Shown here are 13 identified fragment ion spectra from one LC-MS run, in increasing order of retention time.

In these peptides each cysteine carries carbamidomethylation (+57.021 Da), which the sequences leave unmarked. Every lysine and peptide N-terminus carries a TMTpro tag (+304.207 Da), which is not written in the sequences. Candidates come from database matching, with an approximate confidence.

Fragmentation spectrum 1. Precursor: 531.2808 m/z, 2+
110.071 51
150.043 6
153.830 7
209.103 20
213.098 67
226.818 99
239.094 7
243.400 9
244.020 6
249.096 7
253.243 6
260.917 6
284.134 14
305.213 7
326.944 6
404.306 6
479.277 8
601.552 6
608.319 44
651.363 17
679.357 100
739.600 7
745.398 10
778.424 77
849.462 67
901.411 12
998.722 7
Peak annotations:
mz,ion
679.36,b4
778.42,b5
213.10,y2
849.46,b6
110.07,imm. H
608.32,b3
209.10,int. AH
651.36,a4
284.13,y3
479.28,b2
305.21,cleaved tag
Ranking:
  SSEAVAHG - 98%
Bonds covered: 5 of 7; Organism: Bdellovibrio bacteriovorus; Order not shown by the fragments: S1-S2, H7-G8

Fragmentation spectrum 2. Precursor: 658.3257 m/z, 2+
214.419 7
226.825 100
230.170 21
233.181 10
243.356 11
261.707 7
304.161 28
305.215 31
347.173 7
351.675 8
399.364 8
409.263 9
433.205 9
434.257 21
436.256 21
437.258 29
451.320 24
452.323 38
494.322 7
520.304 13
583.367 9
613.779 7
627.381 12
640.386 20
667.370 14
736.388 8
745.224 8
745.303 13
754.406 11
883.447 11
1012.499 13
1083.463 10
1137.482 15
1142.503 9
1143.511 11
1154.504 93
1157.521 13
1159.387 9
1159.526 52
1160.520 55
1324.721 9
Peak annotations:
mz,ion
305.22,cleaved tag
304.16,y2
667.37,b4
1012.50,b7
520.30,b3
883.45,b6
754.41,b5
433.21,y3
736.39,b5-H2O
Ranking:
  GSAFSEEER - 90%
Bonds covered: 5 of 8; Organism: Bdellovibrio bacteriovorus; Order not shown by the fragments: G1-A3, E8-R9

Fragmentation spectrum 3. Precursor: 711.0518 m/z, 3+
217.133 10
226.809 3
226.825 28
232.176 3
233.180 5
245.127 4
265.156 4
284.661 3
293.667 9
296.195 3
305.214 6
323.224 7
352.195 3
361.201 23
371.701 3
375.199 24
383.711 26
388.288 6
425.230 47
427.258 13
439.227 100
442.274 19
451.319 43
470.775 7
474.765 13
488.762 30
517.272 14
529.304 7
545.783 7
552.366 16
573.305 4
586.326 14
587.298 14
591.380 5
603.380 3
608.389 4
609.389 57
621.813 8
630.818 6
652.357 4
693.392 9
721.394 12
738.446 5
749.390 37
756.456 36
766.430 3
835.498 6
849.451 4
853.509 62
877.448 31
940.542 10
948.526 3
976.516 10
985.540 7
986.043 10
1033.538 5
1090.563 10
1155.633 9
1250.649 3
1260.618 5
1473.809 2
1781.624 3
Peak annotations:
mz,ion
439.23,b5^2
853.51,y5
609.39,y3
451.32,y1
749.39,b4
756.46,y4
877.45,b5
488.76,b6^2
375.20,b4^2
442.27,b1
552.37,y2
587.30,b9-H2O^2
517.27,b7^2
586.33,b3
427.26,y5^2
721.39,a4
1090.56,b8
940.54,y6
976.52,b6
217.13,int. PF-CO
293.67,b3^2
1155.63,y9
545.78,b8^2
529.30,b2
470.78,y6^2
835.50,y5-H2O
305.21,cleaved tag
630.82,b10-H2O^2
738.45,y4-H2O
1033.54,b7
1260.62,b10-H2O
591.38,y3-H2O
849.45,a5
245.13,int. PF
265.16,b2^2
284.66,b3-H2O^2
296.20,y3-H2O^2
948.53,a6
Ranking:
  HSGYQVGGTSPFGTK - 99%
Bonds covered: 14 of 14; Organism: Bdellovibrio bacteriovorus; Order not shown by the fragments: none

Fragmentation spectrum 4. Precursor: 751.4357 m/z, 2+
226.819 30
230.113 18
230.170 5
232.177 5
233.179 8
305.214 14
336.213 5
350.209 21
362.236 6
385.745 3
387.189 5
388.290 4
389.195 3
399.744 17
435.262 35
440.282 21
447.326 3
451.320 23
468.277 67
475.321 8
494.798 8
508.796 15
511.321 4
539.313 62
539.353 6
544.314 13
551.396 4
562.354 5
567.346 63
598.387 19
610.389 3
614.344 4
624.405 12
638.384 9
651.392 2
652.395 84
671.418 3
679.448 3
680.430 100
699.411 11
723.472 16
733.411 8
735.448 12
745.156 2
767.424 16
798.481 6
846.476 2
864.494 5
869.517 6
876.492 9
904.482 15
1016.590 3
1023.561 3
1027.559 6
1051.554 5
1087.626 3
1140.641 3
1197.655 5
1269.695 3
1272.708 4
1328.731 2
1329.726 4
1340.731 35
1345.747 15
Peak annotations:
mz,ion
451.32,y1
598.39,y2
767.42,b4
904.48,b5
305.21,cleaved tag
735.45,y3
876.49,a5
638.38,b3
475.32,b2
362.24,b1
1027.56,y5
864.49,y4
1051.55,b6
610.39,a3
447.33,a2
1023.56,a6
1140.64,y6
846.48,y4-H2O
Ranking:
  GLYEHFK - 90%
Bonds covered: 6 of 6; Organism: Bdellovibrio bacteriovorus; Order not shown by the fragments: none

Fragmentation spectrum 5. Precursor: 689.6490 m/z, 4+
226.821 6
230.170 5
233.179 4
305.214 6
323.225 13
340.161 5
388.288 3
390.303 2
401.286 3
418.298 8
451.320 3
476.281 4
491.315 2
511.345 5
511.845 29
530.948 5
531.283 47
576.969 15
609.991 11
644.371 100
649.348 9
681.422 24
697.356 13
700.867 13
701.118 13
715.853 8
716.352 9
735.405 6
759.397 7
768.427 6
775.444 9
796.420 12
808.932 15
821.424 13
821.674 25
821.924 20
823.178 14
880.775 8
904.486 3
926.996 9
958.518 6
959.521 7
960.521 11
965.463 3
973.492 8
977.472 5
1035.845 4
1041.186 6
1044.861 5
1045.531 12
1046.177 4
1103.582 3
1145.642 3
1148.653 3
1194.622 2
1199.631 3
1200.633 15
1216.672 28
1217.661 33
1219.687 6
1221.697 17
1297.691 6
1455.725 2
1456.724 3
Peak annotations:
mz,ion
511.85,b4^2
681.42,b7^2
1200.63,y10
775.44,y6
649.35,y11^2
305.21,cleaved tag
1297.69,y11
904.49,y7
401.29,y3
1103.58,y9
491.32,b2
Ranking:
  SVVKPQNPPPAQEPNYLLR - 90%
Bonds covered: 9 of 18; Organism: Bdellovibrio bacteriovorus; Order not shown by the fragments: S1-V2, V3-K4, P5-N7, A11-Q12, P14-Y16, L17-R19

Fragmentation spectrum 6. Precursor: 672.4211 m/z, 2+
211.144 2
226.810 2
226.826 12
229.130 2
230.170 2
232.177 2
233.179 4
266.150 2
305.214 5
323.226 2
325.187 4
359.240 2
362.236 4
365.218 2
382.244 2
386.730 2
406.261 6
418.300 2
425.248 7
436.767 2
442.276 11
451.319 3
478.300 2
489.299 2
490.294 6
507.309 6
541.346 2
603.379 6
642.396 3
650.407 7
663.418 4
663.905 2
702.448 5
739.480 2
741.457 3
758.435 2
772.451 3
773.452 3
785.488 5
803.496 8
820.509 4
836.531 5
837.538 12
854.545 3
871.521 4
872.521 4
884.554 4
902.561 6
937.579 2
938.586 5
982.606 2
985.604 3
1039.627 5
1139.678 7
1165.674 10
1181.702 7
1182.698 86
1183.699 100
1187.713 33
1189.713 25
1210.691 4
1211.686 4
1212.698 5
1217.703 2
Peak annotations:
mz,ion
442.28,y4
803.50,b5
425.25,y4-NH3
603.38,b3
902.56,b6
490.29,b2
836.53,y8-H2O
305.21,cleaved tag
702.45,b4
785.49,b5-H2O
663.42,parent-H2O^2
884.55,b6-H2O
362.24,b1
642.40,y6
854.55,y8
741.46,y7
663.91,parent-NH3^2
541.35,y5
982.61,y9
Ranking:
  GQLVTVPLGR - 99%
Bonds covered: 6 of 9; Organism: Bdellovibrio bacteriovorus; Order not shown by the fragments: P7-R10

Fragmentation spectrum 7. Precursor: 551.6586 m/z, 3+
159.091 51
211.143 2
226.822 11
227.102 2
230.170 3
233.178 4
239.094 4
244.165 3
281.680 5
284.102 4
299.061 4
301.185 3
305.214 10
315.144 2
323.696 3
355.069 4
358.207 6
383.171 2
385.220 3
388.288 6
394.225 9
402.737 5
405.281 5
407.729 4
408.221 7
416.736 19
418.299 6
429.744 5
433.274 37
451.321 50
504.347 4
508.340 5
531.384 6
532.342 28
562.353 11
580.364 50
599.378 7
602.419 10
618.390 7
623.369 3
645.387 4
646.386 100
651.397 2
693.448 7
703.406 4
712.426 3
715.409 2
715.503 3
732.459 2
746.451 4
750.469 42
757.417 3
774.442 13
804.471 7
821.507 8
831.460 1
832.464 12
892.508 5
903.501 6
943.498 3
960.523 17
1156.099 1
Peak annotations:
mz,ion
646.39,b3
159.09,imm. W
451.32,y1
580.36,y2
750.47,y4
433.27,b1
532.34,b2
960.52,b6
832.46,b4
562.35,y2-H2O
305.21,cleaved tag
821.51,y5
693.45,y3
618.39,a3
804.47,a4
903.50,b5
405.28,a1
281.68,y2-H2O^2
504.35,a2
943.50,b6-NH3
732.46,y4-H2O
315.14,int. WAG
Ranking:
  QVNWAGLEK - 99%
Bonds covered: 8 of 8; Organism: Bdellovibrio bacteriovorus; Order not shown by the fragments: none

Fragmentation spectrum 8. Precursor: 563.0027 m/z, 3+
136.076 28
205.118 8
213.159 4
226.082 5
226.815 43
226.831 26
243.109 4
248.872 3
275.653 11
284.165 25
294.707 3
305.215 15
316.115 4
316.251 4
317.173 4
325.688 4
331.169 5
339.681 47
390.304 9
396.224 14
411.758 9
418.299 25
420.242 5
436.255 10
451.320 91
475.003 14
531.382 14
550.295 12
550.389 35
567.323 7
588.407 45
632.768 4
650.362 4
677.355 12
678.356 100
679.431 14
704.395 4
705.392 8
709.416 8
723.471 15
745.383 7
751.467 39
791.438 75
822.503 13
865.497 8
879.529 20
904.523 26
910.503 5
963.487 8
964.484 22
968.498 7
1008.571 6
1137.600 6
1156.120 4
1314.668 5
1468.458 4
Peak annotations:
mz,ion
451.32,y1
588.41,b3
751.47,b4
550.39,y2
136.08,imm. Y
418.30,b1
879.53,b6
305.22,cleaved tag
723.47,a4
396.22,y4-NH3^2
531.38,b2
679.43,y3
822.50,b5
550.30,y7^2
390.30,a1
865.50,y5
1137.60,b8
1008.57,b7
316.12,int. GEE
Ranking:
  LLGYAGEEVK - 99%
Bonds covered: 9 of 9; Organism: Bdellovibrio bacteriovorus; Order not shown by the fragments: none

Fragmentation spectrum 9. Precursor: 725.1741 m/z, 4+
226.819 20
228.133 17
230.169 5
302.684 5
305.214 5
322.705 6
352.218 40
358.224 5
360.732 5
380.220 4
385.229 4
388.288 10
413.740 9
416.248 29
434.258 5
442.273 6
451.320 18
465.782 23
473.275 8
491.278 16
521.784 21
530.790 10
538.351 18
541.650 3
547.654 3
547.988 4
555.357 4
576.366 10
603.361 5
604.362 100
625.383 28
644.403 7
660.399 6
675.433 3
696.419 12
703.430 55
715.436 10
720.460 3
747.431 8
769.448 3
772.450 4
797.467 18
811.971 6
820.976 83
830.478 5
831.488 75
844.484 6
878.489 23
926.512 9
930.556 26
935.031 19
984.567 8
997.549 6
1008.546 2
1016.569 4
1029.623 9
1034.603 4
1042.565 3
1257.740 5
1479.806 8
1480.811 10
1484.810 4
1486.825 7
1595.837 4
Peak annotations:
mz,ion
604.36,b3
820.98,y10^2
831.49,b5
703.43,b4
625.38,y3
930.56,b6
878.49,y11^2
935.03,y12^2
538.35,y2
451.32,y1
797.47,y5
228.13,int. VQ
491.28,b2
696.42,y4
715.44,int. PNKA
576.37,a3
1029.62,b7
926.51,y6
747.43,int. NKAE
984.57,y13^2
644.40,int. PNK
997.55,y7
811.97,y10-H2O^2
844.48,int. PNKAE
434.26,b1
1257.74,b9
305.21,cleaved tag
772.45,y9^2
547.99,y10^3 M+1
547.65,y10^3
675.43,a4
Ranking:
  EGIVQVVLDPNKAETASSK - 99%
Bonds covered: 17 of 18; Organism: Bdellovibrio bacteriovorus; Order not shown by the fragments: N11-K12

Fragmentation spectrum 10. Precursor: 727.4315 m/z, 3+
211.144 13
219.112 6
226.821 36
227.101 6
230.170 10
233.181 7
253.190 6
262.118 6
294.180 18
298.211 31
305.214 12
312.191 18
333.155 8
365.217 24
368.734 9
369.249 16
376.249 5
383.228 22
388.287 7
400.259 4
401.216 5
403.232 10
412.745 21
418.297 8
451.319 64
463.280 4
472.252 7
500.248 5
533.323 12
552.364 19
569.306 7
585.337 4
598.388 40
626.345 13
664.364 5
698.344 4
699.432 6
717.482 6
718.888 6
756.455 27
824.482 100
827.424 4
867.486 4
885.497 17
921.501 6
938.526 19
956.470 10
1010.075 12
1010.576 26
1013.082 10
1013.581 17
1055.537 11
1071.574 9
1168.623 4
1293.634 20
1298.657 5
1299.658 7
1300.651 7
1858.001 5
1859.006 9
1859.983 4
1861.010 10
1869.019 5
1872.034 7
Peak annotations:
mz,ion
824.48,y8^2
451.32,y1
305.21,cleaved tag
533.32,b2
1055.54,b6
956.47,b5
418.30,b1
664.36,b3
827.42,b4
1168.62,b7
Ranking:
  LDMYEVIEKK - 99%
Bonds covered: 8 of 9; Organism: Bdellovibrio bacteriovorus; Order not shown by the fragments: E8-K9

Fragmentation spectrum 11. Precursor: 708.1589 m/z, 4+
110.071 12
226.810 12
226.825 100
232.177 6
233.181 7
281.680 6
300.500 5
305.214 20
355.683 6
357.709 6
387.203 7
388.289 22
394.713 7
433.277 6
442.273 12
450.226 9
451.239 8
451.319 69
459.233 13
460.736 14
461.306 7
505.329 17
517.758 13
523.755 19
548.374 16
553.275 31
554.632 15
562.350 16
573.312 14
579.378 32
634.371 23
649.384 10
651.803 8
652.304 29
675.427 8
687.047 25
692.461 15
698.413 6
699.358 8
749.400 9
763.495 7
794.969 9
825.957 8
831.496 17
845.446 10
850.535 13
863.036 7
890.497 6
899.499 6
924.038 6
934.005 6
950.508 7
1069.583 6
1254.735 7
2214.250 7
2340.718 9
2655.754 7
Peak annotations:
mz,ion
451.32,y1
579.38,y2
634.37,b3
305.21,cleaved tag
505.33,b2
562.35,y2-NH3
692.46,y3
850.54,y5
649.38,int. KES
749.40,b4
675.43,y3-NH3
825.96,b10^2
863.04,y10^2
763.50,y4
934.01,b12^2
281.68,y2-NH3^2
1069.58,b15^2
890.50,b11^2
Ranking:
  SLEDNGNAIKESISALQK - 99%
Bonds covered: 12 of 17; Organism: Bdellovibrio bacteriovorus; Order not shown by the fragments: S1-L2, N5-A8, I9-K10

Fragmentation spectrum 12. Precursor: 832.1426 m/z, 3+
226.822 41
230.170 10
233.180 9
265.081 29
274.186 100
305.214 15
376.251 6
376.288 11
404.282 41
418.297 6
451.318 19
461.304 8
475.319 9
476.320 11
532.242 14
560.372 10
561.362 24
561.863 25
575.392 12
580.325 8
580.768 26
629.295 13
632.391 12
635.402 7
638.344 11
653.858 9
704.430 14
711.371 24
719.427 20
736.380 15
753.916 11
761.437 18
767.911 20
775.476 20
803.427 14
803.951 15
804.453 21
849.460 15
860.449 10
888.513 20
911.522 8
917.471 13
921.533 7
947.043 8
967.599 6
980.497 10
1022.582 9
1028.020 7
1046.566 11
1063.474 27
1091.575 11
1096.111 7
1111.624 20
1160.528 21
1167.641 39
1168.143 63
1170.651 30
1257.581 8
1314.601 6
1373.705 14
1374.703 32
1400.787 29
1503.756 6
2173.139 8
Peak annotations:
mz,ion
274.19,y2
404.28,b1
561.86,b5^2 M+1
561.36,b5^2
804.45,b9^2 M+1
888.51,y8
803.95,b9^2
305.21,cleaved tag
1373.71,y12
376.29,a1
560.37,b3
461.30,b2
Ranking:
  VGVKEPWSDLTATLDVR - 90%
Bonds covered: 6 of 16; Organism: Bdellovibrio bacteriovorus; Order not shown by the fragments: K4-E5, P6-D9, L10-D15, V16-R17

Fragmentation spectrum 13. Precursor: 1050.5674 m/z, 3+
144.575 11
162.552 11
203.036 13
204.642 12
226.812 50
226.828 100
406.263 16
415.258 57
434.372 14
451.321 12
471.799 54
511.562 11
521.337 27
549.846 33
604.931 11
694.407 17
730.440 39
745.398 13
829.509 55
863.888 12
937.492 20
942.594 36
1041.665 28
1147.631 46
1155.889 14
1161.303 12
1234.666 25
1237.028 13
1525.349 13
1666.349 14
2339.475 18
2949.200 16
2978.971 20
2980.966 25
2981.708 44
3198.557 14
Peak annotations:
mz,ion
829.51,b5
1147.63,y7
730.44,b4
942.59,b6
1041.67,b7
1234.67,y8
937.49,y5
694.41,y3
406.26,b1
451.32,y1
Ranking:
  TPLNVIVGMSDLLEESPLNEDQK - 90%
Bonds covered: 10 of 22; Organism: Bdellovibrio bacteriovorus; Order not shown by the fragments: P2-N4, G8-E15, P17-L18, N19-E20, D21-Q22

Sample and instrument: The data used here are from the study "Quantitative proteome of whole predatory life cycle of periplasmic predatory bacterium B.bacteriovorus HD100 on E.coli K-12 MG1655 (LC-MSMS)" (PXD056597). Source organism: Bdellovibrio bacteriovorus HD100. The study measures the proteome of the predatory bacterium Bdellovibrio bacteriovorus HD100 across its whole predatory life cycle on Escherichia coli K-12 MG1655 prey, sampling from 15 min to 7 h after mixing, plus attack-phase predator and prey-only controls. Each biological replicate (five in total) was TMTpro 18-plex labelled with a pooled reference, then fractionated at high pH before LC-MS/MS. Conditions of this sample: strain: HD100 and K-12 MG1655; material: cell pellet; genotype: wild type; medium: Ca/HEPES buffer. The protease here was trypsin. MS used: Orbitrap Fusion Lumos.